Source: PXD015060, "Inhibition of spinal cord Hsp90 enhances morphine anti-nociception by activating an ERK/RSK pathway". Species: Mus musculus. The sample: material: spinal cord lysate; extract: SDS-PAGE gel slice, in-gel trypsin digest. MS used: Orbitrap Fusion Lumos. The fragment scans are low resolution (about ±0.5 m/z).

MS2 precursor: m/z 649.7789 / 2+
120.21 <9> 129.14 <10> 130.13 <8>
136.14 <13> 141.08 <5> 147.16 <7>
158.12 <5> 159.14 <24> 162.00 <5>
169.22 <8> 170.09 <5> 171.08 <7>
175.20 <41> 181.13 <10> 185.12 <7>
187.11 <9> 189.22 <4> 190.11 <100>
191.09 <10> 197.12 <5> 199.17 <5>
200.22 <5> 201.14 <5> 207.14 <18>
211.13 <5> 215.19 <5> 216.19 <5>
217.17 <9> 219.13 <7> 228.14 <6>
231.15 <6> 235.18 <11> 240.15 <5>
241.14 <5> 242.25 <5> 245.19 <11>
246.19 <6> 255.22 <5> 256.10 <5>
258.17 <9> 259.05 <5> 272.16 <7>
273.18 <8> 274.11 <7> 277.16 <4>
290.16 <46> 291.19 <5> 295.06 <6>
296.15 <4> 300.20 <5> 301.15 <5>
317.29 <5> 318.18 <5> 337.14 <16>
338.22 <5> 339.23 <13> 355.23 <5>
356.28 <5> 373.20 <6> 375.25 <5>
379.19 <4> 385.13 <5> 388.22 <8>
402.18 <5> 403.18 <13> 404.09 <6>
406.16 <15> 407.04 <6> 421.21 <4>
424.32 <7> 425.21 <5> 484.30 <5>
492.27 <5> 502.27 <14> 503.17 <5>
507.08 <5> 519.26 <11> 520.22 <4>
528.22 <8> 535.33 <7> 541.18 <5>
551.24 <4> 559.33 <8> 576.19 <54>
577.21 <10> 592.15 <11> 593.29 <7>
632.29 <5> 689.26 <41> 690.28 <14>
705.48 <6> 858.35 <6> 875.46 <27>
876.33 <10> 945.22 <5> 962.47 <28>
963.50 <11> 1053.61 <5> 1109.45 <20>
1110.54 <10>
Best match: [Acetyl]-M[Oxidation]FSWLGNDDR
Conf.: 0.99
Modifications: acetylation on the N-terminus and oxidation on M1
Chemical formula: C56H79N15O19S
Precursor error: +2.7 ppm
Intensity explained: 56%
Cleavages seen: 8 of 9
Measured neutral mass: 1297.543 Da
Marked peaks:
175.20  y1
290.16  y2
519.26  y4
576.19  y5
689.26  y6
875.46  y7
962.47  y8
1109.45  y9
190.11  b1
337.14  b2
424.32  b3
158.12  y1-NH3
272.16  y2-H2O
273.18  y2-NH3
388.22  y3-NH3
502.27  y4-NH3
559.33  y5-NH3
406.16  b3-H2O
592.15  b4-H2O
162.00  a1
120.21  imm(F)
159.14  imm(W)
503.17  y4-NH3 M+1
520.22  y4 M+1
577.21  y5 M+1
690.28  y6 M+1
876.33  y7 M+1
963.50  y8 M+1
1110.54  y9 M+1